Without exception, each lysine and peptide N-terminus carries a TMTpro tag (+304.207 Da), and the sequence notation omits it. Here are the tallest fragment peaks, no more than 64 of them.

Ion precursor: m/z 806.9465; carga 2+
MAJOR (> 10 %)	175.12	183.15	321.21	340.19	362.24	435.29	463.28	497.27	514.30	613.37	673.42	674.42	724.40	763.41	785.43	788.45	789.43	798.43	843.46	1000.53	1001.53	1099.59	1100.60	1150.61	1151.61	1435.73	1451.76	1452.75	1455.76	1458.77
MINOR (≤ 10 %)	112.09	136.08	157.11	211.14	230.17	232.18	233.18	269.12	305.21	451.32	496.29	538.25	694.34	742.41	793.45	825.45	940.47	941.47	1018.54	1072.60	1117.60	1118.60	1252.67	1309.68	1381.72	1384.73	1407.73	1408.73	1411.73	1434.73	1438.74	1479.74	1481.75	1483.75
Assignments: 175.12 (y1), 463.28 (b2), 613.37 (y5), 514.30 (y4), 497.27 (y4-NH3), 798.43 (p-NH3 2+), 362.24 (b1), 1000.53 (b7), 435.29 (a2), 788.45 (b5), 1150.61 (y10), 724.40 (y6-H2O), 340.19 (internal PLE), 1099.59 (b8), 673.42 (b4), 112.09 (imm R-NH3), 742.41 (y6), 825.45 (y7), 305.21 (cleaved tag), 496.29 (y4-H2O), 940.47 (y8), 538.25 (internal PLDT(-h2o)E), 157.11 (y1-H2O)
Peptide: GTPLDT(-h2o)EVPLER (0.75) or GTPLDTE(-h2o)VPLER (0.10)
Measured neutral mass: 1611.878 Da

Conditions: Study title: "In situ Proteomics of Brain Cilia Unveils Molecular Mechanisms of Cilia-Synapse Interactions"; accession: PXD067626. Sampled organism(s): Mus musculus. The sample: extract: streptavidin-enriched biotinylated proteins; fraction: fraction 2. Digestion of the proteins employed trypsin. Fragmentation was carried out by HCD.